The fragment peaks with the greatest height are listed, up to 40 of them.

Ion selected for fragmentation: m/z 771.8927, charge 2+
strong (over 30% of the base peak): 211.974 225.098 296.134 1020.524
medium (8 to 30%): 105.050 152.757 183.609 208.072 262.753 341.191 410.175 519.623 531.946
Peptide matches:
1. SHANIGTIGHVDHGK | probable
PTMs: none
Molecular formula: C65H103N23O21
Precursor error: +0.6 ppm
Intensity explained: 63%
Cleavages seen: 5 of 14
From protein: Elongation factor Tu (tuf, P33166)
Taxon: Bacillus subtilis
Measured neutral mass: 1541.771 Da
Order taken from the database: S1-H2, G6-D12, H13-K15
Peak identities: b2 = 225.098, b3 = 296.134, y3 = 341.191, b4 = 410.175, y10 = 1020.524

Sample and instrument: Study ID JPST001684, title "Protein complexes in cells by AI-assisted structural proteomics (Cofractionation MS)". The biological material was derived from Bacillus subtilis subsp. subtilis str. 168. Experimental condition: strain: 168. Digest: trypsin. MS/MS acquired on Q Exactive.